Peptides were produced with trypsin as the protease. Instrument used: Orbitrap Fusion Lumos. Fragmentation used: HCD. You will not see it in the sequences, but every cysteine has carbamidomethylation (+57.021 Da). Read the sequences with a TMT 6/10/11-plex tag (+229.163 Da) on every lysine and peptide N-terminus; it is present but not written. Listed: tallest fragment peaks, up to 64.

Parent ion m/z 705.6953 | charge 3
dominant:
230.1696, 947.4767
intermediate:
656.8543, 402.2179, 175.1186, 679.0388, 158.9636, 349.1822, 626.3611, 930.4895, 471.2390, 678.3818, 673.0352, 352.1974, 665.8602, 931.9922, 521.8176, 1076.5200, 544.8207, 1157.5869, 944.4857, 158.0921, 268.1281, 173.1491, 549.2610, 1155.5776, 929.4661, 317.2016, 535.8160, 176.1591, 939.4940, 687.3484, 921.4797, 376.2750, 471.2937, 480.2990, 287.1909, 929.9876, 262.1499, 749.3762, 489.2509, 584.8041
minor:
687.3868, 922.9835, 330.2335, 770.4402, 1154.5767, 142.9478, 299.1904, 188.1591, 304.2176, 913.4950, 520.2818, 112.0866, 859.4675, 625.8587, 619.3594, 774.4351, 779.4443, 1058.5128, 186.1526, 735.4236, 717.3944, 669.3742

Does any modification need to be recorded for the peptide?
Yes, the following: phosphorylation on S3.

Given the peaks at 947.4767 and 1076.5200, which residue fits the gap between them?
With a residue mass of 129.0426, glutamate (E) matches the gap of 129.0433.

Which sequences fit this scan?
  GDS[Phospho]LKEPTSIAESSR (confidence 0.99)

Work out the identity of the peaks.
230.17  tag ion
947.48  y9
402.22  b2
175.12  y1
349.18  y3
471.24  b3-H3PO4
678.38  b9-H3PO4++
673.04  p-H3PO4+++
1076.52  y10
158.09  y1-NH3
549.26  y5
929.47  y9-H2O
535.82  b6-H3PO4++
471.29  b5-H3PO4++
287.19  b1
262.15  y2
749.38  y7
584.80  b6++
770.44  b11-H3PO4++
520.28  b5++
112.09  imm(R-NH3)
1058.51  y10-H2O
717.39  y11++